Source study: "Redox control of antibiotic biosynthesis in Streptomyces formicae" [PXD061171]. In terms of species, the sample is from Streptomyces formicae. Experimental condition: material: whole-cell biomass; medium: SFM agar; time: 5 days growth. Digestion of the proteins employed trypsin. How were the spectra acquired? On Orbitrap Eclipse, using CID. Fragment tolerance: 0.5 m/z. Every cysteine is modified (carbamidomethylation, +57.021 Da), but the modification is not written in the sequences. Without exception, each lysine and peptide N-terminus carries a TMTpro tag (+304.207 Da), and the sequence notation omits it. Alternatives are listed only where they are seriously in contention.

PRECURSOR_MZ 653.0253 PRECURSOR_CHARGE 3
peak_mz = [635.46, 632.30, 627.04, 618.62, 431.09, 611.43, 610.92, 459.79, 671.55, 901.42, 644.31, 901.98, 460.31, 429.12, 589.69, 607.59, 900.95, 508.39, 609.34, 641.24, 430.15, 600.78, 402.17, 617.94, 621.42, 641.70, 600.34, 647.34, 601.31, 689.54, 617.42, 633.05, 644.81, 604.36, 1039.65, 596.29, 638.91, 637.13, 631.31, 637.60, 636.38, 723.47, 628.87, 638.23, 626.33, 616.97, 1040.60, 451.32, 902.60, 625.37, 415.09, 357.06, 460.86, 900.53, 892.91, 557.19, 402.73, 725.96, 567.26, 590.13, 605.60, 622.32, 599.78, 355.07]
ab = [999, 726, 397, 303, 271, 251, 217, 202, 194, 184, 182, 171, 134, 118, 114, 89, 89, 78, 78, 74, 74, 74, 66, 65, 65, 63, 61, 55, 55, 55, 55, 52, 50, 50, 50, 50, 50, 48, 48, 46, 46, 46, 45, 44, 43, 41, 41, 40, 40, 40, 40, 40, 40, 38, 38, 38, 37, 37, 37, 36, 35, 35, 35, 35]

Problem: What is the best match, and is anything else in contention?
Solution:
  RLNDDQSTGGTGK [99%]

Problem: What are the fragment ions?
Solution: y1 at 451.32, b5 2+ at 459.79, y2 at 508.39, y3 at 609.34, y10 2+ at 635.46, b3-NH3 at 671.55, y5 at 723.47, b5-H2O at 900.53, b5-NH3 at 901.42, y8 at 1039.65, y8 isotope at 1040.60

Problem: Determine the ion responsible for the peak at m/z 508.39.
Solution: The identity of the m/z 508.39 peak is y2: the last 2 residues (GK), charge 1+.

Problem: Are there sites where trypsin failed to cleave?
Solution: Missed after R1; count 1.

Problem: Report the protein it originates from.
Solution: Amine oxidase (KY5_6313, A0A291QHY4), residues 167 to 179.

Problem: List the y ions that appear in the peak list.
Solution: y1, y2, y3, y5, y8 and y10.